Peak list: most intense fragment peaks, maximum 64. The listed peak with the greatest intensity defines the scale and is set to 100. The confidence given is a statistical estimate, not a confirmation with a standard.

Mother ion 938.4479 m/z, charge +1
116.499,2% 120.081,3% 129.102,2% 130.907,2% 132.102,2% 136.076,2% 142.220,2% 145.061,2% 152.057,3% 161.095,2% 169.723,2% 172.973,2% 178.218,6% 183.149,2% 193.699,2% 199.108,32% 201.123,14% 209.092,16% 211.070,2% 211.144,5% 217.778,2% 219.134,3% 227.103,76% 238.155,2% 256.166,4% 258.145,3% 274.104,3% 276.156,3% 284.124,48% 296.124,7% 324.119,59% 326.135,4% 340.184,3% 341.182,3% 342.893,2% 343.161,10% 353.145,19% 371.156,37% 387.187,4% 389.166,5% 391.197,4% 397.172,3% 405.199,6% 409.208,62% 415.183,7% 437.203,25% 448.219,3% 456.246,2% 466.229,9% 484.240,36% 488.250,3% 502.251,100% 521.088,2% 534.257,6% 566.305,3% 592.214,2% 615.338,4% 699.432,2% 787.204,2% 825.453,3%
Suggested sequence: (pyro)-QPDLPEGSL (99%)
Molecular formula: C41H63N9O16 | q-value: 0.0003 | From protein: Protein THEMIS2 (THEMIS2, Q5TEJ8) | Residues: 515-523 | Observed mass: 937.441 Da | Order not shown by the fragments: Q1-P2
Labelled peaks:
y1: 132.102
y2: 219.134
y3: 276.156
y4: 405.199
y5: 502.251
y6: 615.338
b2: 209.092
b3: 324.119
b4: 437.203
b5: 534.257
y2-H2O: 201.123
y3-H2O: 258.145
y4-H2O: 387.187
y5-H2O: 484.240
a3: 296.124
a4: 409.208
internal EGS: 274.104
internal PEG: 284.124
internal LPE: 340.184
internal PEGS: 371.156

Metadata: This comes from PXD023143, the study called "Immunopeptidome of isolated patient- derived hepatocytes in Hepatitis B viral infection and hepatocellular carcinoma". Sample: Homo sapiens. No protease was added before measurement. Instrument: Orbitrap Fusion Lumos, HCD.